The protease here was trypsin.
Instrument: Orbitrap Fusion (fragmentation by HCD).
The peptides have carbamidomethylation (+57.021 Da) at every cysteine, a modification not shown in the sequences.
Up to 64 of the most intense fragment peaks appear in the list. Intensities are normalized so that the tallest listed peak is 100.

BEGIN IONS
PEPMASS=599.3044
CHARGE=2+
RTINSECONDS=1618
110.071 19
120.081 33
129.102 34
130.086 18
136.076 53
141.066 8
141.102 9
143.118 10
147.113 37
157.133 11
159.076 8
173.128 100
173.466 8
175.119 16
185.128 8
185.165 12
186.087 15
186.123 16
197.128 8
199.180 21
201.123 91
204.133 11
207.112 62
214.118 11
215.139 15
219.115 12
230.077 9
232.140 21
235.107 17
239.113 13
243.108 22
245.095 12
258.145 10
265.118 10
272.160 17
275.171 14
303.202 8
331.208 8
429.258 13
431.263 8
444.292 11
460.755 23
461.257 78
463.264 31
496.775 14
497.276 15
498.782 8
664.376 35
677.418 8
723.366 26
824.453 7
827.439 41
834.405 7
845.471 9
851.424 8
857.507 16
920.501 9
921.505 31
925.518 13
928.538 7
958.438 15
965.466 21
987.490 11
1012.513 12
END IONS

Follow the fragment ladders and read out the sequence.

The precursor, m/z 599.3044 with charge state 2+, has neutral mass 1196.594 Da.

y ladder as read from the C-terminus, with water plus a proton (19.018) as the base:
y1 175.119: +156.101 = R
y2 232.140: +57.021 = G
y3 331.208: +99.068 = V
y4 444.292: +113.084 = L/I
y6 664.376: +220.084 = a gap that fits G + Y (order open)
y7 827.439: +163.063 = Y
y9 1012.513: +185.074 = a gap that fits A + N, or G + Q (order open)
Mass difference, last y ion to MH+: 185.09 = a gap that fits A + N, or G + Q (order open)

b ladder from the N-terminus, baseline proton = 1.007:
b2 186.087: +185.080 = a gap that fits A + N, or G + Q (order open)
b3 243.108: +57.021 = G

Across the two ladders, b 243.108 to the complement of y 827.439: 128.06 = Q

Together the steps give [185.080 Da]GQY[220.084 Da]LVGR, with each open stretch written as its mass. Leu and Ile weigh the same, so both are written L.

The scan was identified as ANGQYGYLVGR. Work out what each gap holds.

- AN: calculated 185.080, observed 185.080
- GY: calculated 220.085, observed 220.084
Whole peptide: calculated 1196.594 Da, measured 1196.594.

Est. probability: 99%
Fragment ions: imm Y = 136.076, y7 = 827.439, y6 = 664.376, b3 = 243.108, y2 = 232.140, y1 = 175.119, b2 = 186.087, y9 = 1012.513, y4 = 444.292, y3 = 331.208